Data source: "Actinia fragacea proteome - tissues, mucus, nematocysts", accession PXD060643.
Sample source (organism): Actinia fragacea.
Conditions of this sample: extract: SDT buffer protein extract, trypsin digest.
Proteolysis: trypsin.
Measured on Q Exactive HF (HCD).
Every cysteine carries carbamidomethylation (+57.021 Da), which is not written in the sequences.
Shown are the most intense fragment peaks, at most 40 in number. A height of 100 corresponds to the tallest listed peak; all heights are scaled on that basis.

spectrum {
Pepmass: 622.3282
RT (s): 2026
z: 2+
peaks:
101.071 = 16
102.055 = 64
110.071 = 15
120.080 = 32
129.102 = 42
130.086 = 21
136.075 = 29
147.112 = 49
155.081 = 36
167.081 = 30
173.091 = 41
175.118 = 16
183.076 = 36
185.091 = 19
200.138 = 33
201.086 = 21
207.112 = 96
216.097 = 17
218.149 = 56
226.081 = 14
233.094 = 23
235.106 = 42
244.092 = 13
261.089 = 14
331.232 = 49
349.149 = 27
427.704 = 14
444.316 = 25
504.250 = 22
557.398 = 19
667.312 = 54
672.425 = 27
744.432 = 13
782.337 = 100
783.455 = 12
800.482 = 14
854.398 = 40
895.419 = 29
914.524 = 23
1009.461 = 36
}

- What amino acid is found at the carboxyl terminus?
  K = lysine.

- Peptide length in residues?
  Its length is 11 residues.

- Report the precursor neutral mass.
  Neutral mass = 2 × (m/z − 1.00728) = 1242.642 Da.

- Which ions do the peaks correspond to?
  147.112 = y1 +K, 218.149 = y2 +A, 331.232 = y3 +L, 444.316 = y4 +L, 557.398 = y5 +L, 672.425 = y6 +D, 800.482 = y7 +Q, 914.524 = y8 +N, 201.086 = b2 +EA, 129.102 = y1-18, 130.086 = y1-17, 200.138 = y2-18, 783.455 = y7-17, 183.076 = b2-18, 895.419 = b8-18, 102.055 = a1, 173.091 = a2, 216.097 = internal EN-28, 226.081 = internal EN-18, 244.092 = internal EN, 101.071 = Q immonium

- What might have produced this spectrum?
  - EAENQDLLLAK - 99%

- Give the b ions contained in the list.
  b2.

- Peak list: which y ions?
  y1, y2, y3, y4, y5, y6, y7 and y8.

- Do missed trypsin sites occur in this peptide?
  Zero.